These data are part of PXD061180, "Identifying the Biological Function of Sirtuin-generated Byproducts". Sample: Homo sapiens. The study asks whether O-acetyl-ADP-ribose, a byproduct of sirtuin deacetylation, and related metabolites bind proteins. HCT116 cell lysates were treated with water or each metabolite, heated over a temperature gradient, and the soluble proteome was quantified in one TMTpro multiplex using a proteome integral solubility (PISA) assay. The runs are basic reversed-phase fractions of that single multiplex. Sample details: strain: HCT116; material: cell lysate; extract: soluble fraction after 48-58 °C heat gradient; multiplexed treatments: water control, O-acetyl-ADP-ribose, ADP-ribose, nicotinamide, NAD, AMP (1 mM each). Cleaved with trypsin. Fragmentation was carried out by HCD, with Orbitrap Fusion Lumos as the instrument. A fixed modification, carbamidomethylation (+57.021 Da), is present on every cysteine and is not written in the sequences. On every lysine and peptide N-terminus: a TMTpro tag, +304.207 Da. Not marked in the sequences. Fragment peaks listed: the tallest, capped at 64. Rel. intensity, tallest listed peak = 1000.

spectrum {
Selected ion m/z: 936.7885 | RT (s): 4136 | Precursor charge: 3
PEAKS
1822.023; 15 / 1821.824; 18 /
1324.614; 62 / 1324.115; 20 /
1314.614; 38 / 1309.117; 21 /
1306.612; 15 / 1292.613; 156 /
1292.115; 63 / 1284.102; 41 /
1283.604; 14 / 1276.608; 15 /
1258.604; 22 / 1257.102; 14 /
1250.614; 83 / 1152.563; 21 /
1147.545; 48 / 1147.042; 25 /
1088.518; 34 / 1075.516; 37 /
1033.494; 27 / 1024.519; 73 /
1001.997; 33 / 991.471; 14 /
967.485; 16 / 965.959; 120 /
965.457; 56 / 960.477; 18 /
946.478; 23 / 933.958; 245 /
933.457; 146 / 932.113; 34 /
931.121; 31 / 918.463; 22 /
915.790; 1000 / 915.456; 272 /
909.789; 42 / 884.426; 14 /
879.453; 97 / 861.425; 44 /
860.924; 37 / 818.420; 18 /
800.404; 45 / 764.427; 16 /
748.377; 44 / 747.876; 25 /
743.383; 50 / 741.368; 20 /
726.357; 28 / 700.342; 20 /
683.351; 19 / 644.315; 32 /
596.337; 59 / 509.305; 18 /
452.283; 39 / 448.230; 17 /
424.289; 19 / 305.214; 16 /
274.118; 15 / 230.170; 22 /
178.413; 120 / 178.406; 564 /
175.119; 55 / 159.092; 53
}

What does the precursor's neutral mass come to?
Using (m/z − 1.00728) × 3, the mass is 2807.344 Da.

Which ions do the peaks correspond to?
175.119: y1 +R | 448.230: y3 +SW | 743.383: y6 +PPT | 991.471: y8 +TM[Oxidation] | 1088.518: y9 +P | 1314.614: y11 +PE | 965.457: y15 2+ | 452.283: b1 +F | 509.305: b2 +G | 596.337: b3 +S | 764.427: b5 +PA | 879.453: b6 +D | 1152.563: b8 +SW | 747.876: b10 2+ +WR | 860.924: b12 2+ +PE | 1033.494: b15 2+ +PTM[Oxidation] | 726.357: y6-NH3 | 1024.519: y9-CH4SO | 1250.614: y11-CH4SO | 933.457: y15-CH4SO 2+ | 1309.117: b20-NH3 2+ | 424.289: a1 | 915.456: precursor-CH4SO 3+ | 931.121: precursor-NH3 3+ | 159.092: Imm-W | 305.214: tag ion | 748.377: b10 2+ iso1 | 861.425: b12 2+ iso1 | 933.958: y15-CH4SO 2+ iso1 | 965.959: y15 2+ iso1

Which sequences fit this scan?
FGSPADSWWRPEPTM[Oxidation]PPTSWR [very strong, 99%]

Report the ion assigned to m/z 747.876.
m/z 747.876 is identified as b10 2+, representing the first 10 residues (FGSPADSWWR), charge 2+.